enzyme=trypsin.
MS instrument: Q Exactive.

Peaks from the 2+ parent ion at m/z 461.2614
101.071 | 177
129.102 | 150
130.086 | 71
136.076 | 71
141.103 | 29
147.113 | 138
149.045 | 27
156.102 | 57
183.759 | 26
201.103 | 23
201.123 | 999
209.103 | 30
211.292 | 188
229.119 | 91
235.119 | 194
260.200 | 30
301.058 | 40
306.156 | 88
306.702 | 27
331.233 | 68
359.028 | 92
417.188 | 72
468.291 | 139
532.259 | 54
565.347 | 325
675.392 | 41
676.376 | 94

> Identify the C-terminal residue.
K, lysine.

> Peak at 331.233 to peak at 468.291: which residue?
The spacing comes out at 137.058. That corresponds to histidine (H), residue mass 137.059.

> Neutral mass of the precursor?
920.508 Da, obtained as 2 × (m/z − 1.00728).

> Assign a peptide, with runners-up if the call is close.
1) DIQPHAIK (0.99)

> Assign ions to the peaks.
{"101.071": "imm Q", "129.102": "y1-H2O", "130.086": "y1-NH3", "147.113": "y1", "201.123": "a2", "209.103": "int(HA)", "229.119": "b2", "235.119": "int(PH)", "260.200": "y2", "306.156": "int(PHA)", "331.233": "y3", "468.291": "y4", "565.347": "y5", "676.376": "y6-NH3"}

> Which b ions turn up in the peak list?
b2.